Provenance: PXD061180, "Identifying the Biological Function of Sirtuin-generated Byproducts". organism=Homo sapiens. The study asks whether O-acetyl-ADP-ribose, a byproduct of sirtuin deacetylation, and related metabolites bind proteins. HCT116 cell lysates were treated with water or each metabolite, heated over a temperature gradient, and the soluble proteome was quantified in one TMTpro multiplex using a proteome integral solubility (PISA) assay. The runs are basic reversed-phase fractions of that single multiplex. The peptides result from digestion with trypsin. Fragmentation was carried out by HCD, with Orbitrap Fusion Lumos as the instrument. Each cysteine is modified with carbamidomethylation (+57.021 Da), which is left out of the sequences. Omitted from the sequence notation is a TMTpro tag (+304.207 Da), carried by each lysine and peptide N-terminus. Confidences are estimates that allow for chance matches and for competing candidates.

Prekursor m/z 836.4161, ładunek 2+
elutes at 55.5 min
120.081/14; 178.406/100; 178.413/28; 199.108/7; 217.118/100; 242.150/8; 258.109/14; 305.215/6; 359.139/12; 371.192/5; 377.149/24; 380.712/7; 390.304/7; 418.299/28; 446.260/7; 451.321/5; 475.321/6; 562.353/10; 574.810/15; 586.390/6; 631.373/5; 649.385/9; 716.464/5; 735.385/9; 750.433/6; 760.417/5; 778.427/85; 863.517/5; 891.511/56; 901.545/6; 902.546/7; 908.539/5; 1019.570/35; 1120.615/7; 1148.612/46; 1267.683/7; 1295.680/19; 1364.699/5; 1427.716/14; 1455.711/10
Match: IGSSELQEFCPT
Confidence in the match: very strong
PTMs: only the fixed ones
Mass error: +1.8 ppm
Bonds covered: 10 of 11
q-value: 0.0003
What each peak is:
120.081/14 "imm. F"; 178.406/100 "?"; 178.413/28 "?"; 199.108/7 "y2-H2O"; 217.118/100 "y2"; 242.150/8 "int. LQ"; 258.109/14 "int. QE"; 305.215/6 "intact tag"; 359.139/12 "y3-H2O"; 371.192/5 "int. ELQ"; 377.149/24 "y3"; 380.712/7 "?"; 390.304/7 "a1"; 418.299/28 "b1"; 446.260/7 "?"; 451.321/5 "?"; 475.321/6 "b2"; 562.353/10 "b3"; 574.810/15 "?"; 586.390/6 "?"; 631.373/5 "b4-H2O"; 649.385/9 "b4"; 716.464/5 "?"; 735.385/9 "?"; 750.433/6 "a5"; 760.417/5 "b5-H2O"; 778.427/85 "b5"; 863.517/5 "a6"; 891.511/56 "b6"; 901.545/6 "?"; 902.546/7 "?"; 908.539/5 "?"; 1019.570/35 "b7"; 1120.615/7 "a8"; 1148.612/46 "b8"; 1267.683/7 "a9"; 1295.680/19 "b9"; 1364.699/5 "?"; 1427.716/14 "a10"; 1455.711/10 "b10"